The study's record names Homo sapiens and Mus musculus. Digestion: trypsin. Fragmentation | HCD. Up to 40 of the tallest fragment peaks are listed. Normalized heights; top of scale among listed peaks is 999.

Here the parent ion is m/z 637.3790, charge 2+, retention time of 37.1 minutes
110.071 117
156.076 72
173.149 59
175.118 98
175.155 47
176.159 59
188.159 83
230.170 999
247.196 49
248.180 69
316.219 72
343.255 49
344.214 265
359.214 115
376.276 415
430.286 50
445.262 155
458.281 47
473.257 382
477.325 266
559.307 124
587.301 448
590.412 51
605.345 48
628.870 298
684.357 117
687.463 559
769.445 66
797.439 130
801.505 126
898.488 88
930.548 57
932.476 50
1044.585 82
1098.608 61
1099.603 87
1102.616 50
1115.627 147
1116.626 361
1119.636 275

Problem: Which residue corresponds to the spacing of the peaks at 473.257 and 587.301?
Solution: The gap comes to 114.044. The residue that fits is asparagine (N), residue mass 114.043.

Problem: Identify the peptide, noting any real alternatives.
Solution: [TMT6plex]-NENPLTK[TMT6plex] (prob. 99%)

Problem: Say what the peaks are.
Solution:
ion	m/z
y1	376.276
y2	477.325
y3	590.412
y4	687.463
y5	801.505
y6	930.548
b1	344.214
b2	473.257
b3	587.301
b4	684.357
b5	797.439
b6	898.488
a1	316.219
a2	445.262
a3	559.307
a5	769.445
precursor-NH3++	628.870
intact tag	230.170

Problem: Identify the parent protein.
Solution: Histone-lysine N-methyltransferase, H3 lysine-36 specific (Nsd1, O88491, Mus musculus), residues 659 to 665.